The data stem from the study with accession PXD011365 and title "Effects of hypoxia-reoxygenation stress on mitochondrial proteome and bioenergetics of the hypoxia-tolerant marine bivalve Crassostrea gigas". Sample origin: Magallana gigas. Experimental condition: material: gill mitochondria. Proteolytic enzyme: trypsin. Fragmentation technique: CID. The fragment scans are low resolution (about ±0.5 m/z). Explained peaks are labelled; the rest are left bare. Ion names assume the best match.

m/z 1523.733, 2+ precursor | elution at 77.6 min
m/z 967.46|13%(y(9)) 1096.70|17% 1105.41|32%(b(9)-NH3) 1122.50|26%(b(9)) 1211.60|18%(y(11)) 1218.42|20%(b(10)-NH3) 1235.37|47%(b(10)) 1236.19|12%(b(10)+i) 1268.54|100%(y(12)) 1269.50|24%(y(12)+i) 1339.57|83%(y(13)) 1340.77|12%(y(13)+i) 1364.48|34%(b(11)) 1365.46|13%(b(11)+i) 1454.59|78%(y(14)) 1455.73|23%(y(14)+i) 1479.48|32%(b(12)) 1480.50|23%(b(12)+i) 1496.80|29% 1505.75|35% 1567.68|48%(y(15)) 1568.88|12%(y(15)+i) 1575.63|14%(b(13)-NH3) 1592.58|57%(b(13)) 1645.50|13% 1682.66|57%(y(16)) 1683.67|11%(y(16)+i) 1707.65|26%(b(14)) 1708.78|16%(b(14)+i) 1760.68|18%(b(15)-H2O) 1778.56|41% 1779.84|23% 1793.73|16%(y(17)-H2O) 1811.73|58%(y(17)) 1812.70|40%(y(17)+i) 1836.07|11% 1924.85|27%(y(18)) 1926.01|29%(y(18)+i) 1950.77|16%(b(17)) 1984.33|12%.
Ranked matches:
  FVNQYVEEIIEDLDAGDETSDLLFGSK - 90%
Monoisotopic mass: 3045.4343 Da
Share of listed intensity explained: 85%
Backbone bonds with an ion: 10 of 26
Order not shown by the fragments: F1-I9, T19-K27